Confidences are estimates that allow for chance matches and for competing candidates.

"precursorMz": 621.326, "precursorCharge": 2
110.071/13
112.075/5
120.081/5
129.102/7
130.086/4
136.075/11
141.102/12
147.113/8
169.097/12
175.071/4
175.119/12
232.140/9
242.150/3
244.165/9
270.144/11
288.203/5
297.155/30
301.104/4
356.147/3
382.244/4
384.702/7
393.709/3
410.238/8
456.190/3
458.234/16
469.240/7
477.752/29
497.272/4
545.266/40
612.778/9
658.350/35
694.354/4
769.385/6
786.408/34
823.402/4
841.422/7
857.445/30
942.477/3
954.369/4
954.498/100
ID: SSIPAQISPEGR, high
PTMs: none; Elemental formula: C52H88N16O19; Theoretical neutral mass: 1240.6412 Da; Cleavages seen: 9 of 11; Protein match: Talin-1 (TLN1, Q9Y490); Position in protein: 1582-1593
Explained peaks:
- int(PA-CO), 141.10
- int(PA), 169.10
- b2, 175.07
- y1, 175.12
- y2, 232.14
- int(QI), 242.15
- b3-H2O, 270.14
- int(PAQ), 297.16
- y7-H2O²⁺, 384.70
- y7²⁺, 393.71
- int(IPAQ), 410.24
- y4, 458.23
- y9-NH3²⁺, 469.24
- y9²⁺, 477.75
- int(PAQIS), 497.27
- y5, 545.27
- y6, 658.35
- y7-NH3, 769.39
- y7, 786.41
- y8, 857.45
- y9, 954.50

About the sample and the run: The sample under study is from Homo sapiens. The sample: clinical group: histologically normal; time: adult; material: platelets; extract: SDS-PAGE gel protein fractionation; method: gel fractionation, LTQ Orbitrap Elite; fraction: 13. Tandem mass spectra were obtained by HCD.